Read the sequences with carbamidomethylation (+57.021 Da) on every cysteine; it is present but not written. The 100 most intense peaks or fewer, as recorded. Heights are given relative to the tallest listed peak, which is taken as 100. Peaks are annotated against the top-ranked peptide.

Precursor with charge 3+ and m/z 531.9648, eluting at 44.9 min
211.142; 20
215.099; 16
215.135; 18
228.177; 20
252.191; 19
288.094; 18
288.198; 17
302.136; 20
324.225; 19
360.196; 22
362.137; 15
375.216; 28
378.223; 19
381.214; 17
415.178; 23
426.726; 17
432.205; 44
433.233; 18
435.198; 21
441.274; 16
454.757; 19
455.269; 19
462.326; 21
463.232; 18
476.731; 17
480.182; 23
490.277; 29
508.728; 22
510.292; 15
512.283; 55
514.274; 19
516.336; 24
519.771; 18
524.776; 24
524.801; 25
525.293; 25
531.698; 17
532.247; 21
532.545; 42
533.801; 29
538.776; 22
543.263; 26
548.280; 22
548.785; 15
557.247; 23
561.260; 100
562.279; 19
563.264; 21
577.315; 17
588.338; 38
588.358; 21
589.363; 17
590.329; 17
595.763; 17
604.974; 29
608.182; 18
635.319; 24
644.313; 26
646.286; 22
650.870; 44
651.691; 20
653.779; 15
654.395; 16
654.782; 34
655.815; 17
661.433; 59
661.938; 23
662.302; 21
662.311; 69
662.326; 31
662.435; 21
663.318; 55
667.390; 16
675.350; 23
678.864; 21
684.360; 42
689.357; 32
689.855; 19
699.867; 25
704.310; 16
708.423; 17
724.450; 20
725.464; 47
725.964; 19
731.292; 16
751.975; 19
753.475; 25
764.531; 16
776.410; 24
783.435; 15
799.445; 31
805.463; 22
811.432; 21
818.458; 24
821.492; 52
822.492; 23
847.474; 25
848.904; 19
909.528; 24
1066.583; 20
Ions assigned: y4 = 512.283; y6 = 724.450; y7 = 821.492; y8^2 = 454.757; y9^2 = 490.277; y10 = 1066.583; y10^2 = 533.801; y11^2 = 577.315; y13^2 = 684.360; b4 = 441.274; y10-H2O^2 = 524.801; y10-NH3^2 = 525.293; y13-H2O^2 = 675.350; b5-H2O = 510.292; y7+i = 822.492
Best match: LLVDSSASPLVHLDK (prob. 99%)
Theoretical neutral mass: 1592.8774 Da
Precursor error: -3.0 ppm
Protein: Methyl-accepting chemotaxis protein (NEF87_001963, A0ABY6HQQ4)
Residues: 399-413
Measured neutral mass: 1592.873 Da
Residues whose order the peaks leave open: V3-D4, L10-V11, H12-K15

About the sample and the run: Organism(s): Candidatus Lokiarchaeum ossiferum. Sample details: material: formaldehyde-crosslinked cell lysate; treatment: anti-Lokiactin antibody pull-down; extract: immunoprecipitation, on-bead digest. The peptides result from digestion with trypsin. Data acquired on timsTOF HT.